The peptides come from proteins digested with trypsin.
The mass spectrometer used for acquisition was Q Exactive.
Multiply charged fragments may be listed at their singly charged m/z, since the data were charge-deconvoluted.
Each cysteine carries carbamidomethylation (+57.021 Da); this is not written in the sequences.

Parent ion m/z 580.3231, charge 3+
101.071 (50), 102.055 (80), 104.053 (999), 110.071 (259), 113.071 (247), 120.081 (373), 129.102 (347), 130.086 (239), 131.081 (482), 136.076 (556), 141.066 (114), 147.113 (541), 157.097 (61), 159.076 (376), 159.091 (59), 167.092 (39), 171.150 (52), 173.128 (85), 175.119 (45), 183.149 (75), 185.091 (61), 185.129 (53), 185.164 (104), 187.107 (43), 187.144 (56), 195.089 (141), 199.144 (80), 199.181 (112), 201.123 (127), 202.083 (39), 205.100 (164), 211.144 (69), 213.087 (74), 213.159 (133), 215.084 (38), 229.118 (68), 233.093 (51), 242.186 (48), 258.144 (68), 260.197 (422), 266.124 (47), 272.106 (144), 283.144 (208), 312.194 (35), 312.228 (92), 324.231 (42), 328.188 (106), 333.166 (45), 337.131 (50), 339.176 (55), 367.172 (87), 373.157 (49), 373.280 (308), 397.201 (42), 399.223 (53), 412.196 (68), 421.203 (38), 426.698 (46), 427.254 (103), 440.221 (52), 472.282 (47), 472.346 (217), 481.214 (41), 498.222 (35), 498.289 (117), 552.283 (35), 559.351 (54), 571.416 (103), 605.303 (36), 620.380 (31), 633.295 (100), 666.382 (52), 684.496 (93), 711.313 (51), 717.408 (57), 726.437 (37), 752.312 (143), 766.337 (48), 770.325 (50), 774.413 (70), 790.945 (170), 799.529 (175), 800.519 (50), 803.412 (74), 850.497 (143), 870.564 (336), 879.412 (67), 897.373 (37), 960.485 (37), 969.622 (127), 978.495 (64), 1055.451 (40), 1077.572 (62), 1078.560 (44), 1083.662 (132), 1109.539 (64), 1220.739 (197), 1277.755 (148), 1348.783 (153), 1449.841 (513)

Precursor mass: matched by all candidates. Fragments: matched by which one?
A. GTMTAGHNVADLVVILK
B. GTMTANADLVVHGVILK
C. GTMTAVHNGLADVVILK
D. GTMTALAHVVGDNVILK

(A)

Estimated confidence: high
What each peak is: y1 147.113, y2 260.197, y3 373.280, y3++ 187.144, y4 472.346, y5 571.416, y6 684.496, y7 799.529, y8 870.564, y9 969.622, y10 1083.662, y11 1220.739, y12 1277.755, y13 1348.783, y14 1449.841, y15++ 790.945, b2 159.076, b8 770.325, b11 1055.451, y1-H2O 129.102, y1-NH3 130.086, y2-H2O 242.186, y13-NH3++ 666.382, b2-H2O 141.066, b3-H2O 272.106, b4-H2O 373.157, b8-H2O 752.312, a2 131.081, internal GH-CO 167.092, internal VV-CO 171.150, internal LV-CO 185.164, internal GH 195.089, internal VV 199.144, internal DL-CO 201.123, internal TM-CO 205.100, internal LV 213.159, internal TM-H2O 215.084, internal DL 229.118, internal TM 233.093, internal AGH 266.124, internal LVV 312.228, internal DLV 328.188, internal TAGH 367.172, internal VADL 399.223, internal DLVV 427.254, immonium M 104.053, immonium H 110.071